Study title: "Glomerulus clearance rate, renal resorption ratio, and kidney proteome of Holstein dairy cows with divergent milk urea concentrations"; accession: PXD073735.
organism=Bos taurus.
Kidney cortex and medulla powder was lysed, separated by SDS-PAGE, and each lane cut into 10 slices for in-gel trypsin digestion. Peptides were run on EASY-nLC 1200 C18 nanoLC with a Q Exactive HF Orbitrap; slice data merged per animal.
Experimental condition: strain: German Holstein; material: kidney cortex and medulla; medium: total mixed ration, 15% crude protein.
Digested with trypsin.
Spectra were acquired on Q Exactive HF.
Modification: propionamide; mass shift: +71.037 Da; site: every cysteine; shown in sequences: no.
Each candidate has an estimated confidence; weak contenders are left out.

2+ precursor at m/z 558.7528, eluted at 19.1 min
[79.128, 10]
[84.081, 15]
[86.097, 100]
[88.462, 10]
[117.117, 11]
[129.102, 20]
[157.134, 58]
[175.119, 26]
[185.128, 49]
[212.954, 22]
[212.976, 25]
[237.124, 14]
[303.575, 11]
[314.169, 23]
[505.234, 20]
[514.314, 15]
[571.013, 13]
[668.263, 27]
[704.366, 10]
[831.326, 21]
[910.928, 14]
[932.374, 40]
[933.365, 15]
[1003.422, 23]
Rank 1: IATYM(diox)QSDR [90%]
Chemical formula: C45H73N13O18S | Calculated mass: 1115.4917 Da | Mass error: -0.6 ppm | Cleavages seen: 5 of 8 | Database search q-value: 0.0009 | Source protein: Glutathione S-transferase (GSTM3, Q2KIV8) | Residues: 198-206 | Observed mass: 1115.491 Da
Peak labels:
[79.128, 10] "?"
[84.081, 15] "?"
[86.097, 100] "L/I immonium"
[88.462, 10] "?"
[117.117, 11] "?"
[129.102, 20] "?"
[157.134, 58] "a2"
[175.119, 26] "y1"
[185.128, 49] "b2"
[212.954, 22] "?"
[212.976, 25] "?"
[237.124, 14] "?"
[303.575, 11] "?"
[314.169, 23] "?"
[505.234, 20] "y4"
[514.314, 15] "?"
[571.013, 13] "?"
[668.263, 27] "y5"
[704.366, 10] "?"
[831.326, 21] "y6"
[910.928, 14] "?"
[932.374, 40] "y7"
[933.365, 15] "?"
[1003.422, 23] "?"